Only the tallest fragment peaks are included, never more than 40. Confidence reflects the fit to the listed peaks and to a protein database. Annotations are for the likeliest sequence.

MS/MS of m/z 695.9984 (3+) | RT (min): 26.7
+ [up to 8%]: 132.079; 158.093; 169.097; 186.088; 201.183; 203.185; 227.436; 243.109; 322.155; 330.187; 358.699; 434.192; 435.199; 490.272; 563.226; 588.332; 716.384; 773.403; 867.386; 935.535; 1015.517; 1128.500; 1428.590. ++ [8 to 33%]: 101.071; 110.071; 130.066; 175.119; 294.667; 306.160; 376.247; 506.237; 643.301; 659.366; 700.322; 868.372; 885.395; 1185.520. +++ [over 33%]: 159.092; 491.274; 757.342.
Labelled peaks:
* 175.12 = y_1 +R
* 306.16 = y_2 +M
* 435.20 = y_3 +E
* 506.24 = y_4 +A
* 643.30 = y_5 +H
* 322.16 = y_5++
* 700.32 = y_6 +G
* 757.34 = y_7 +G
* 885.40 = y_8 +Q
* 1128.50 = y_10 +GW
* 1185.52 = y_11 +G
* 376.25 = b_1 +[iTRAQ8plex]-A
* 491.27 = b_2 +D
* 588.33 = b_3 +P
* 659.37 = b_4 +A
* 716.38 = b_5 +G
* 773.40 = b_6 +G
* 1015.52 = b_9 +QGG
* 158.09 = y_1-NH3
* 867.39 = y_8-H2O
* 868.37 = y_8-NH3
* 434.19 = y_8-H2O++
* 169.10 = int. PA
* 186.09 = int. GQ
* 243.11 = int. GGQ
* 101.07 = immonium Q
* 110.07 = immonium H
* 159.09 = immonium W
Matches:
1) [iTRAQ8plex]-ADPAGGQGGWQGGHAEMR (confidence 99%)
Modifications: an iTRAQ 8-plex tag on the N-terminus | Calculated mass: 2084.9753 Da | Precursor error: -0.9 ppm | Backbone bonds with an ion: 17 of 17 | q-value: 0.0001 | Precursor neutral mass: 2084.973 Da | Order taken from the database: none

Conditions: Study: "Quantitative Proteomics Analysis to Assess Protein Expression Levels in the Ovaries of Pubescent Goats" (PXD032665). The sample is from Capra hircus. Recorded for this sample: strain: Anhui white goat; material: ovary; itraq mix: prepubertal and pubertal ovaries. Enzyme: trypsin. The measurements were made on Q Exactive HF.